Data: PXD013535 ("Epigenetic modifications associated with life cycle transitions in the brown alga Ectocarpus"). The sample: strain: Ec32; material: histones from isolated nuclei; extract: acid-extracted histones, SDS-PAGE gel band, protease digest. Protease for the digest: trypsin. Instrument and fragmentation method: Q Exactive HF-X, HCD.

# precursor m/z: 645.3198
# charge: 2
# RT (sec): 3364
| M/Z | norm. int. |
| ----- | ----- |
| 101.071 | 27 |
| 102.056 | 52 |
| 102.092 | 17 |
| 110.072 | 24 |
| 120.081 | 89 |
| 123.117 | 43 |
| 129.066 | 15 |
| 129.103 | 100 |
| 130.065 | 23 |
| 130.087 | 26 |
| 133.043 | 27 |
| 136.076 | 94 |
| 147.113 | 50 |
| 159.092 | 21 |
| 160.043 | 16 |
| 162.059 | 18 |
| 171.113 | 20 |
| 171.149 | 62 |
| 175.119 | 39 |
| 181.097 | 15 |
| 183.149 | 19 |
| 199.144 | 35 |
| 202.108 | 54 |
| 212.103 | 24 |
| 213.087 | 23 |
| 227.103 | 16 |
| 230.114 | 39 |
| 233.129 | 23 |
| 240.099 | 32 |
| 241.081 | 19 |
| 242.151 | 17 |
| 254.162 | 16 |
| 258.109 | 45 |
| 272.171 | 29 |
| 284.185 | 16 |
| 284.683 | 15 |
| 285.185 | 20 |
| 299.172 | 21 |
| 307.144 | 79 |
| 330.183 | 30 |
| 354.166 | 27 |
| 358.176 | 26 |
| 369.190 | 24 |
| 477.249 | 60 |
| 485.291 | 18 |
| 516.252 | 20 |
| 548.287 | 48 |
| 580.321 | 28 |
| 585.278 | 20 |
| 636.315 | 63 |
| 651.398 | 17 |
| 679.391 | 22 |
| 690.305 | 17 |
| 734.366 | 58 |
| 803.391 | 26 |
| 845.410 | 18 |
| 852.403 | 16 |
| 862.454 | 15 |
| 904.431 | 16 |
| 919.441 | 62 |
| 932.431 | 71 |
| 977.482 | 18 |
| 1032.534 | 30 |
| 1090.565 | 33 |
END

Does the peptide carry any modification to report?
Yes. Present: carbamidomethylation on C10.

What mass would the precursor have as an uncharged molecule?
From (m/z − 1.00728) × 2 we get 1288.625 Da.

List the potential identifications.
QELGQWAGLC[Carbamidomethyl]K
Match confidence: 0.99
Alternatives: none

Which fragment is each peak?
a1 (101.07) | immonium E (102.06) | y1-18 (129.10) | y1-17 (130.09) | immonium C(cam) (133.04) | y1 (147.11) | immonium W (159.09) | a2 (230.11) | b2-18 (240.10) | b2-17 (241.08) | internal-AGL (242.15) | b2 (258.11) | internal-LGQ (299.17) | y2 (307.14) | b3-17 (354.17) | y4 (477.25) | y5 (548.29) | precursor-18(2+) (636.32) | y6 (734.37) | b8-18 (852.40) | y8 (919.44) | y9 (1032.53)

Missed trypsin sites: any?
It has none.

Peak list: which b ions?
b2.

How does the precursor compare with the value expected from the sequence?
Theoretical m/z = 645.3190, thus error = +1.3 ppm.